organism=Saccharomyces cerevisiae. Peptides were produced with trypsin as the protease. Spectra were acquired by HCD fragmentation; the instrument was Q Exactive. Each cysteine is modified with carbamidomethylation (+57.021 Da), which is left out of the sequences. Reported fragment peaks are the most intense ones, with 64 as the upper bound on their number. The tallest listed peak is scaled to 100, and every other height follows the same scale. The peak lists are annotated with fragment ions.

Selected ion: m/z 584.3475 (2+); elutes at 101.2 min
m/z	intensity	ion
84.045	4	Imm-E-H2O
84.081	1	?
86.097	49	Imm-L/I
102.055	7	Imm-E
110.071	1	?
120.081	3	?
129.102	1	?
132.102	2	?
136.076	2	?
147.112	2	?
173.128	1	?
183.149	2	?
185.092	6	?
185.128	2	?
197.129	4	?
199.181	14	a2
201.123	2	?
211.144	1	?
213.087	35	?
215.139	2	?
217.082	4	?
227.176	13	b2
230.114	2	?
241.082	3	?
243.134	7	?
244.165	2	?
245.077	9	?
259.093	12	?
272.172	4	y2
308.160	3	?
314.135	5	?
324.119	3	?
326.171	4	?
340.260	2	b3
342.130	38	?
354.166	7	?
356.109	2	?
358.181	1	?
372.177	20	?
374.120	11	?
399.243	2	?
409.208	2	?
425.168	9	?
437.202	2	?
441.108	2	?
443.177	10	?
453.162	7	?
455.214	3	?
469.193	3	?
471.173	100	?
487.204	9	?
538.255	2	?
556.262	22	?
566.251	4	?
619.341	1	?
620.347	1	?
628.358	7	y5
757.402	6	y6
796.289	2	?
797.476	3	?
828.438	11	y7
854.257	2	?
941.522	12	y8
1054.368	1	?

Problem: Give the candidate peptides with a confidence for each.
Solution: ILIAEGWIPR (high)

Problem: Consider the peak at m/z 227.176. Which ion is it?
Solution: m/z 227.176 is due to b2, that is, the first 2 residues (IL), charge 1+.

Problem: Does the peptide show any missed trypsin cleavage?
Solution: No, none.